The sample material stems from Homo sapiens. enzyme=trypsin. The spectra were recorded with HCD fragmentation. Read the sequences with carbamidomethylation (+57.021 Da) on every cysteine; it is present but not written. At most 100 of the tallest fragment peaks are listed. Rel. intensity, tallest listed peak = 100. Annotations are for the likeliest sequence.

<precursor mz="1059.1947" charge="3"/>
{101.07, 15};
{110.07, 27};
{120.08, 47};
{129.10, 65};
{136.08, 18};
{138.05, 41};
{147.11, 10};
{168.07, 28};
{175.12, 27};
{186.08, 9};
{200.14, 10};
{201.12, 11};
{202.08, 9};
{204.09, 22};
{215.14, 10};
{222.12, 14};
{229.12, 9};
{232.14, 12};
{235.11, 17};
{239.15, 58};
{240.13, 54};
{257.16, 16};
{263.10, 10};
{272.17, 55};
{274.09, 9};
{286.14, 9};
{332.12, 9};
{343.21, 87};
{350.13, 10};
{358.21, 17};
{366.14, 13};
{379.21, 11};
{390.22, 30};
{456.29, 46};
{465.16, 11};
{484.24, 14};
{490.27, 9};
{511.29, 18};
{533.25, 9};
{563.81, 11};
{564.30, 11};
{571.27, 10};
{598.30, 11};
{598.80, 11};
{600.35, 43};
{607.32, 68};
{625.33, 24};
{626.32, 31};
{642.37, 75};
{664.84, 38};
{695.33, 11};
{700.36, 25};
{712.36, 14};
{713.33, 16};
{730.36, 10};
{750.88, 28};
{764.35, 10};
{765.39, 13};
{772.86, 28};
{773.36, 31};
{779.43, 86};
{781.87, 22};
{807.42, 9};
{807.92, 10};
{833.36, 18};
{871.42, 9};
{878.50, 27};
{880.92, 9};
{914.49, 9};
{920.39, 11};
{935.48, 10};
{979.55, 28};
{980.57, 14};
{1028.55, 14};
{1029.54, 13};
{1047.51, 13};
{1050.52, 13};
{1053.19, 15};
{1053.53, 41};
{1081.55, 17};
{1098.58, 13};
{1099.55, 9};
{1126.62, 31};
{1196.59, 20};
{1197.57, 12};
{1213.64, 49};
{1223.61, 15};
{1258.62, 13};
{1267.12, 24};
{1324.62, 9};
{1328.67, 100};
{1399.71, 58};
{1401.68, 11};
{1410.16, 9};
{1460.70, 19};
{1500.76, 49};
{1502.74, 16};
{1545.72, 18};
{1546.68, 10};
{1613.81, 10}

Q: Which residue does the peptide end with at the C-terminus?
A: Arginine, R.

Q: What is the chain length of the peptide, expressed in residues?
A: Length: 29 residues.

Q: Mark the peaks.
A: 175.12 [y1], 272.17 [y2], 343.21 [y3], 456.29 [y4], 642.37 [y5], 779.43 [y6], 390.22 [y6(2+)], 878.50 [y7], 979.55 [y8], 490.27 [y8(2+)], 1126.62 [y9], 563.81 [y9(2+)], 1213.64 [y10], 607.32 [y10(2+)], 1328.67 [y11], 664.84 [y11(2+)], 1399.71 [y12], 700.36 [y12(2+)], 1500.76 [y13], 750.88 [y13(2+)], 807.42 [y14(2+)], 1223.61 [y22(2+)], 1267.12 [y23(2+)], 257.16 [b2], 358.21 [b3], 1098.58 [b11], 781.87 [b15(2+)], 239.15 [b2-18], 240.13 [b2-17], 120.08 [b2-18(2+)], 511.29 [b5-17], 625.33 [b6-18], 626.32 [b6-17], 712.36 [b7-18], 484.24 [b10-18(2+)], 1081.55 [b11-17], 1196.59 [b12-17], 598.30 [b12-18(2+)], 1545.72 [b15-17], 772.86 [b15-18(2+)], 101.07 [a1], 1053.19 [precursor-18(3+)], 1053.53 [precursor-17(3+)], 201.12 [int TV], 215.14 [int IT], 229.12 [int LD], 235.11 [int FS], 263.10 [int DF], 286.14 [int GLD], 332.12 [int DFS-18], 350.13 [int DFS], 465.16 [int DFSD], 110.07 [imm H], 564.30 [y9(2+) isotope], 598.80 [b12-18(2+) isotope], 773.36 [b15-18(2+) isotope], 807.92 [y14(2+) isotope]

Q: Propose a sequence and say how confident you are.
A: QKTGLDSPTGIDFSDITAN[Deamidated]SFTVHWIAPR
Match confidence: almost certain
Other contenders: none in contention

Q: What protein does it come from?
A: Fibronectin (FN1, P02751), residues 1445 to 1473.

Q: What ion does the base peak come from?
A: Ion y11 is the peak at m/z 1328.67: the last 11 residues (NSFTVHWIAPR), charge 1+.